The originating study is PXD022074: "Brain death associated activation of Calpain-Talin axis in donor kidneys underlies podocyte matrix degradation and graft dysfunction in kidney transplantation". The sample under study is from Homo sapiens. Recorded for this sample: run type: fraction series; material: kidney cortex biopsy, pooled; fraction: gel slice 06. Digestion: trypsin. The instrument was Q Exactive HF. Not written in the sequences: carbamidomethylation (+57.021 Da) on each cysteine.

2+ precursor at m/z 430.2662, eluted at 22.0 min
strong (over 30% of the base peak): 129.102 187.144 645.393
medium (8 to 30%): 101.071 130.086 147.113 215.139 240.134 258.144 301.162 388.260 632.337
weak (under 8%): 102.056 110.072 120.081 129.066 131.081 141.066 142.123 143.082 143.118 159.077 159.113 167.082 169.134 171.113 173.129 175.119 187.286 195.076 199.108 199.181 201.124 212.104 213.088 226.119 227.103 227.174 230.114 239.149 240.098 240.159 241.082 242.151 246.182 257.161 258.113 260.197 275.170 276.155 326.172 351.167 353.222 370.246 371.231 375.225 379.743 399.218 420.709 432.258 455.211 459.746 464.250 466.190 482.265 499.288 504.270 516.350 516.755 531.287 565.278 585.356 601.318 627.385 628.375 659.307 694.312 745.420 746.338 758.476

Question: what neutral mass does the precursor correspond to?
858.518 Da, obtained as 2 × (m/z − 1.00728).

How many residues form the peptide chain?
It contains 7 residues.

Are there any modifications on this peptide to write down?
Modifications to report: none.

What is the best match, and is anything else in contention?
TIEKLQK (0.99)

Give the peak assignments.
mz,ion
101.071,immonium Q
102.056,immonium E
129.102,y1-18
130.086,y1-17
147.113,y1
187.144,a2
215.139,b2
242.151,internal-LQ
257.161,y2-18
258.144,y2-17
275.170,y2
326.172,b3-18
370.246,y3-18
371.231,y3-17
379.743,y6^2
388.260,y3
499.288,internal-EKLQ
516.350,y4
585.356,b5
627.385,y5-18
645.393,y5
758.476,y6

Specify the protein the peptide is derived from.
Cingulin-like protein 1 (CGNL1, Q0VF96), residues 949 to 955.

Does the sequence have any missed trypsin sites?
Missed cleavage count: 1; located after K4.

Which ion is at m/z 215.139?
The peak at m/z 215.139 belongs to b2, i.e. the first 2 residues (TI), charge 1+.

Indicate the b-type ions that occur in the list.
b2 and b5.